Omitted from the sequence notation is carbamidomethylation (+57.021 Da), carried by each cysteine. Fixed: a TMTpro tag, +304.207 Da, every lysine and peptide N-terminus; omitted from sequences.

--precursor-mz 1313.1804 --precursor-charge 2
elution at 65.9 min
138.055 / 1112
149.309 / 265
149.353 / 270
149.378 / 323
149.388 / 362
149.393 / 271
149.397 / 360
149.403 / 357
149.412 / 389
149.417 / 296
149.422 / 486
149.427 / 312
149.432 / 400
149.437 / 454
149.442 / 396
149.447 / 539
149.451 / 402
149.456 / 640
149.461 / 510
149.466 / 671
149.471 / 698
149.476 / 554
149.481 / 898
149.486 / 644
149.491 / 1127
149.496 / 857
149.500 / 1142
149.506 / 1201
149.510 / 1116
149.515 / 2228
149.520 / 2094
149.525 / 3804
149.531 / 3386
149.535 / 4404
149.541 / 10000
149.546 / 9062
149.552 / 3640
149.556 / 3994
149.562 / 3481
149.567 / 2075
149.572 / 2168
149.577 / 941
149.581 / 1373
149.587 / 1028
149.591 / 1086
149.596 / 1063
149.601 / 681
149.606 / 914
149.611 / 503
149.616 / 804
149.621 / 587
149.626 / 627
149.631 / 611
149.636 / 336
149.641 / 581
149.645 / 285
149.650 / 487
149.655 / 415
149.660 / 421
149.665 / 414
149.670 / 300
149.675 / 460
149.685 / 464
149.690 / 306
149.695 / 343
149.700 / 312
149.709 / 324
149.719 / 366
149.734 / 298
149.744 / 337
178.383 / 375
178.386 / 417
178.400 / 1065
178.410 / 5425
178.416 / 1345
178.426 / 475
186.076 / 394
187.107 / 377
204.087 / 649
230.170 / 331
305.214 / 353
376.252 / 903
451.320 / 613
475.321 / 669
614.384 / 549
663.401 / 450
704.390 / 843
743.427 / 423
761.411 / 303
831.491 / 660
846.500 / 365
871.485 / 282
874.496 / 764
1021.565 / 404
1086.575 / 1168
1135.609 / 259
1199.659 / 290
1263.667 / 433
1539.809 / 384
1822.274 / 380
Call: AVNDGLFNQYISQQEYK (90%)
Precursor error: -10.2 ppm; Bond coverage: 14 of 16; Source protein: Muskelin (MKLN1, Q9UL63); Observed mass: 2624.346 Da; Order taken from the database: N3-D4, S12-Q13
Assigned peaks:
305.214: whole tag
376.252: b1
451.320: y1
475.321: b2
614.384: y2
704.390: b4
743.427: y3
761.411: b5
846.500: a6
871.485: y4
874.496: b6
1021.565: b7
1086.575: y6
1135.609: b8
1199.659: y7
1263.667: b9
1539.809: b11

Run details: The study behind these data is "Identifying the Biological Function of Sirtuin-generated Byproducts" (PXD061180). The origin of the sample is Homo sapiens. Digestion protease: trypsin. The peptide ions were fragmented by HCD; the mass spectrometer was Orbitrap Fusion Lumos.